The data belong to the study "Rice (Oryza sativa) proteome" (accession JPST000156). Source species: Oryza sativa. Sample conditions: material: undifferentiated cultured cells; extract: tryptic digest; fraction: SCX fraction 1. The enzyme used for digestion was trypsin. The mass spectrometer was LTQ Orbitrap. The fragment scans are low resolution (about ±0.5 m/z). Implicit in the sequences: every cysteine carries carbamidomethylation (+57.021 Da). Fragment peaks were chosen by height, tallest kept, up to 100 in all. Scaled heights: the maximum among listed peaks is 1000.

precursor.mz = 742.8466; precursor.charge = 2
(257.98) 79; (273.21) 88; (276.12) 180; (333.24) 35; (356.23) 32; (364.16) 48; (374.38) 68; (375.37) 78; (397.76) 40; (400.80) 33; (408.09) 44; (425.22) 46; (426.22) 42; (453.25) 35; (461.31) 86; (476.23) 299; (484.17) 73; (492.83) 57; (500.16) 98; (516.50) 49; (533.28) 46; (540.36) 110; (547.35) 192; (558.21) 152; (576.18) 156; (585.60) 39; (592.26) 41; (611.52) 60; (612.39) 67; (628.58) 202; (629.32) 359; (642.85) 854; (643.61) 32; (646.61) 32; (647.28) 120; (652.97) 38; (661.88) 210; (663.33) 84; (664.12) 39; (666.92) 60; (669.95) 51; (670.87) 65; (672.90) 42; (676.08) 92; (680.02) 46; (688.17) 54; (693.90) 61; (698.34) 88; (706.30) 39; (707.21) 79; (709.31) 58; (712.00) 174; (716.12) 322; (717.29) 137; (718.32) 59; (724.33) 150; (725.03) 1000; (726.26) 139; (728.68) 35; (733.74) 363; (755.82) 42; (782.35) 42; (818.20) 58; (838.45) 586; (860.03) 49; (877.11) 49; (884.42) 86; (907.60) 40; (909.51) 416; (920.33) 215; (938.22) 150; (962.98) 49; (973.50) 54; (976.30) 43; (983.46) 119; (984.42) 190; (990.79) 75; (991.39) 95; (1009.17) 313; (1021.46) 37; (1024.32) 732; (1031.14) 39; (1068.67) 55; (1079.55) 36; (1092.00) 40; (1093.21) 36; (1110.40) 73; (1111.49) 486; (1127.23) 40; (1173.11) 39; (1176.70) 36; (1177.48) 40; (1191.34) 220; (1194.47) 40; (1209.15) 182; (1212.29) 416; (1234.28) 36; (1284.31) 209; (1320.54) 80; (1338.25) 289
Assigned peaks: 1024.32 [y10], 838.45 [y8], 1111.49 [y11], 909.51 [y9], 1212.29 [y12], 733.74 [parent-18^2+], 629.32 [b7-18], 716.12 [b8-18], 1009.17 [b11], 476.23 [y4], 1191.34 [b13-18], 920.33 [b10-18], 661.88 [y13-18^2+], 547.35 [y5], 276.12 [y2], 576.18 [b6], 558.21 [b6-18], 938.22 [b10], 647.28 [b7], 991.39 [b11-18], 273.21 [b3], 461.31 [b5], 1320.54 [b14-18], 375.37 [y3], 1110.40 [b12], 1194.47 [y12-18], 356.23 [b4-18]
Peptide candidates:
1. SGQTSDASGFATVEK, probability 0.99
Modified residues: none; Calculated monoisotopic mass: 1483.6791 Da; Share of listed intensity explained: 49%; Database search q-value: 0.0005; Observed mass: 1483.679 Da